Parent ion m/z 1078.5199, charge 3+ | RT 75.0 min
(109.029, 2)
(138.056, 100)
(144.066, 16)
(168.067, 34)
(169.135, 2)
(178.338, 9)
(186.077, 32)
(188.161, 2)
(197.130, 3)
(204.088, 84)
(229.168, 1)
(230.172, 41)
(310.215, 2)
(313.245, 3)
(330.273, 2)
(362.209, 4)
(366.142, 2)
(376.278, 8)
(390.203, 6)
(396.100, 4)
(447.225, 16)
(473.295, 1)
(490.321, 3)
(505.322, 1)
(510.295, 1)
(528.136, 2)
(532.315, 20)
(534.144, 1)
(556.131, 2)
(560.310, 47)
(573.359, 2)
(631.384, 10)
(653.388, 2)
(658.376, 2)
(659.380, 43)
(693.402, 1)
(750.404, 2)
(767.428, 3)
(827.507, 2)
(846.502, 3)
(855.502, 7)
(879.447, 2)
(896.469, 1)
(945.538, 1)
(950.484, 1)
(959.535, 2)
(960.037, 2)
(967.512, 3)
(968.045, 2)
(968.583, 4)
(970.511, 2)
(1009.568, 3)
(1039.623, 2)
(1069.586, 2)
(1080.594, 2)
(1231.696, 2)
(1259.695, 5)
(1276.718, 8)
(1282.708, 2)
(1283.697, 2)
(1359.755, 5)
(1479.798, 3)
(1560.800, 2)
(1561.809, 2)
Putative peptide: (tmt)-C(cam)GLVPVLAENYN(HexNAc4Hex3)K(tmt)
Match probability: 90%
Other candidates: n/a
PTMs: a TMT 6/10/11-plex tag on the N-terminus, carbamidomethylation on C1, an N-glycan of composition HexNAc4Hex3 on N12 and a TMT 6/10/11-plex tag on K13 | Chemical formula: C131[13C]8H227N23[15N]2O59S | Theoretical neutral mass: 3232.5461 Da | Share of listed intensity explained: 90% | Cleavages seen: 11 of 12 | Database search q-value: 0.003 | Protein match: Serotransferrin (TF, P02787) | Protein positions: 421-433 | Taxon: Homo sapiens | Observed mass: 3232.538 Da | Residues whose order the peaks leave open: P5-V6
Peak annotations: oxonium HexNAc fragment at 138.056 | oxonium HexNAc fragment at 144.066 | oxonium HexNAc-2H2O at 168.067 | int. VP-CO at 169.135 | oxonium HexNAc-H2O at 186.077 | int. VP at 197.130 | oxonium HexNAc at 204.088 | whole tag at 230.172 | int. LVP at 310.215 | a1 at 362.209 | oxonium HexHexNAc at 366.142 | y1 at 376.278 | b1 at 390.203 | b2 at 447.225 | y2-NH3 at 473.295 | y2 at 490.321 | int. PVLAE at 510.295 | a3 at 532.315 | b3 at 560.310 | a4 at 631.384 | y3 at 653.388 | b4 at 659.380 | y4-NH3 at 750.404 | y4 at 767.428 | a6 at 827.507 | b6 at 855.502 | y5-NH3 at 879.447 | y5 at 896.469 | y6-NH3 at 950.484 | y6 at 967.512 | Y0++ at 968.045 | b7 at 968.583 | b8 at 1039.623 | Y1++ at 1069.586 | y7 at 1080.594 | y9-NH3 at 1259.695 | y9 at 1276.718 | b10 at 1282.708

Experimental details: Species listed for the study: Homo sapiens and Rattus norvegicus. Tissue lysed in 8 M urea Tris buffer with protease and phosphatase inhibitors, trypsin digested overnight, TMT labelled and pooled; analysed on Orbitrap Fusion Lumos. The peptides result from digestion with trypsin. The peptide ions were fragmented by HCD; the mass spectrometer was Orbitrap Fusion Lumos.